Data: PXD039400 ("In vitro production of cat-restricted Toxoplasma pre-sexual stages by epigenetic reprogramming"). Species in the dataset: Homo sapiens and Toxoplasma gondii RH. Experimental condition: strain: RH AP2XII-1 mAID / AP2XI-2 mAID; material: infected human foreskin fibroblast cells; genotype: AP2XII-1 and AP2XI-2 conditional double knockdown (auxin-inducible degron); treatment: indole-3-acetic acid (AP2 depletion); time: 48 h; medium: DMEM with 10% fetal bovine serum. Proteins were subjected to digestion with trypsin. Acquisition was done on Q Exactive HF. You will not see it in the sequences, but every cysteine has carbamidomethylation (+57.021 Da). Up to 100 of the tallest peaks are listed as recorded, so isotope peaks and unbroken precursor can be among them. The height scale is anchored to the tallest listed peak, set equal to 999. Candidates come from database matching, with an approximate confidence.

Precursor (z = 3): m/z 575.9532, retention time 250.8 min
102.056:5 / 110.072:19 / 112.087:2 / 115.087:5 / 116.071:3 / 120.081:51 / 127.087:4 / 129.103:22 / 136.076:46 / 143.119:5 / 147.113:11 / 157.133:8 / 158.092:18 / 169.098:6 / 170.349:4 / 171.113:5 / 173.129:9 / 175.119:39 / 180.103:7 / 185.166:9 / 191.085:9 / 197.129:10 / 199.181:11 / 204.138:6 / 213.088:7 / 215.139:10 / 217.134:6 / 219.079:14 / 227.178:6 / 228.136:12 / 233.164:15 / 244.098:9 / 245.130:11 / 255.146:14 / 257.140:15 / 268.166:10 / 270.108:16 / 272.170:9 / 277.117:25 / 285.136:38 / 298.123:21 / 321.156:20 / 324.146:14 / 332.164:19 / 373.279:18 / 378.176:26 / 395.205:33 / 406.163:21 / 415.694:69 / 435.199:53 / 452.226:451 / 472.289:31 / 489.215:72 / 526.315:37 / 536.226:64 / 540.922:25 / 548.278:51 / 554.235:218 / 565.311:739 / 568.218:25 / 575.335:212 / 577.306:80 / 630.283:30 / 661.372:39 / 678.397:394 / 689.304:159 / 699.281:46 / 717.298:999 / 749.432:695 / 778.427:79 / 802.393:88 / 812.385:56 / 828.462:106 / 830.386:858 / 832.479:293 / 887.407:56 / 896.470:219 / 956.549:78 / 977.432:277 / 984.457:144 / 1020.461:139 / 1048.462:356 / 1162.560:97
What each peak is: y1 +R = 175.119; y3 +GY = 395.205; y4 +G = 452.226; y5 +L = 565.311; y6 +L = 678.397; y7 +A = 749.432; y8 +M[Oxidation] = 896.470; b2 +HF = 285.136; b5 +GPD = 554.235; b6 +Y = 717.298; b7 +L = 830.386; b7++ = 415.694; b8 +M[Oxidation] = 977.432; b8++ = 489.215; b9 +A = 1048.462; y1-NH3 = 158.092; y2-NH3 = 321.156; y3-NH3 = 378.176; y4-NH3 = 435.199; y5-NH3 = 548.278; y6-NH3 = 661.372; b3-H2O = 324.146; b5-H2O = 536.226; b6-H2O = 699.281; b7-H2O = 812.385; b9-CH4SO = 984.457; a2 = 257.140; a6 = 689.304; a7 = 802.393; a9 = 1020.461; internal LG-CO = 143.119; internal LG = 171.113; internal M[Oxidation]A-CO = 191.085; internal LL-CO = 199.181; internal PD = 213.088; internal M[Oxidation]A = 219.079; internal LL = 227.178; internal LGG = 228.136; internal GPD = 270.108; internal LM[Oxidation]A = 332.164; Imm-H = 110.072; Imm-R-NH3 = 112.087; Imm-F = 120.081; Imm-Y = 136.076
Best hit: HFGPDYLM[Oxidation]ALLGGYR (prob. 0.99)
PTMs: oxidation on M8
Intensity explained: 82%
Species: Toxoplasma gondii